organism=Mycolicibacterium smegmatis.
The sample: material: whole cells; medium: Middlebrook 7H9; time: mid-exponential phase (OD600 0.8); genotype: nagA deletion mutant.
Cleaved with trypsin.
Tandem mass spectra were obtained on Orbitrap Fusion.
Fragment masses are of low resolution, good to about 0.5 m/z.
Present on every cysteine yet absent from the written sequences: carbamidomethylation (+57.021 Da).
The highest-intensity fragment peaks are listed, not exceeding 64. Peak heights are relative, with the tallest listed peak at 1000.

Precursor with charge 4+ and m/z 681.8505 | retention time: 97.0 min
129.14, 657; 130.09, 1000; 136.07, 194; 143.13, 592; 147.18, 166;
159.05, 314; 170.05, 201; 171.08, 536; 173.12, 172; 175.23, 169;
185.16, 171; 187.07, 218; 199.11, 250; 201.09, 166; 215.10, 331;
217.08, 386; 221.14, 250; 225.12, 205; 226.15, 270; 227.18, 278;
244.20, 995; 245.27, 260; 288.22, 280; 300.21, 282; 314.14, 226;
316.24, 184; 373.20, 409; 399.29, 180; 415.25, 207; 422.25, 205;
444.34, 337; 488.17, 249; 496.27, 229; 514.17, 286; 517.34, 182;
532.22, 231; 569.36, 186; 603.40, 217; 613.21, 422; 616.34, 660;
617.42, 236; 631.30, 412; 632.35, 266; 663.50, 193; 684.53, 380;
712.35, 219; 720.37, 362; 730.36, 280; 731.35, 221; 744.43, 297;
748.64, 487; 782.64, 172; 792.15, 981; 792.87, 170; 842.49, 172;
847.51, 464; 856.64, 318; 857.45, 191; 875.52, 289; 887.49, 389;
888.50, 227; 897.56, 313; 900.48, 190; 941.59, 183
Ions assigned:
147.18  y1 +K
244.20  y2 +P
616.34  y5 +PFK
744.43  y6 +K
875.52  y7 +M
569.36  y9++ +YV
684.53  y11++ +DD
720.37  y12++ +A
748.64  y13++ +G
792.15  y14++ +S
856.64  y15++ +E
941.59  y17++ +GL
217.08  b2 +TD
532.22  b5 +TVD
631.30  b6 +V
730.36  b7 +V
900.48  b9 +LG
129.14  y1-H2O
226.15  y2-H2O
227.18  y2-NH3
199.11  b2-H2O
514.17  b5-H2O
712.35  b7-H2O
136.07  imm(Y)
617.42  y5 isotope
First choice: TDTVDVVLGLESGADDYVMKPFKPK, probability 99%
Modifications: none
Formula: C122H194N28O40S
Monoisotopic mass: 2723.3728 Da
Intensity explained: 46%
Backbone bonds with an ion: 17 of 24
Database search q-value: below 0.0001